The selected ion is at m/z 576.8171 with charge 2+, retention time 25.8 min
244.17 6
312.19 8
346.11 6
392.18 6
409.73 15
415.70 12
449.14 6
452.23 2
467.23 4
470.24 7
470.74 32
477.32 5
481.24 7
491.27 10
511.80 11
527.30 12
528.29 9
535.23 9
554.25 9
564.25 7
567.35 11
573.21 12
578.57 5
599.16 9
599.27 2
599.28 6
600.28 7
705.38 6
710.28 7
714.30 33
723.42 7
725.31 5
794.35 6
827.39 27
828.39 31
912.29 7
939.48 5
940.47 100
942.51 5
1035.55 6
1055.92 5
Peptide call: VLLIDQ[Deamidated]HGEK, secure
Calculated monoisotopic mass: 1151.6186 Da
Precursor error: +0.9 ppm
Backbone bonds with an ion: 5 of 9
Order taken from the database: V1-L2, H7-K10
What each peak is:
470.24,y4
599.28,y5
714.30,y6
827.39,y7
940.47,y8
470.74,y8^2
452.23,y4-18
1035.55,y9-18

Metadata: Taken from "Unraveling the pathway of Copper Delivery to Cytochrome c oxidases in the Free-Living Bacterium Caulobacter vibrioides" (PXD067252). Species sampled: Caulobacter vibrioides NA1000. Experimental condition: strain: NA1000; material: whole cells. enzyme=trypsin. The data come from timsTOF Pro.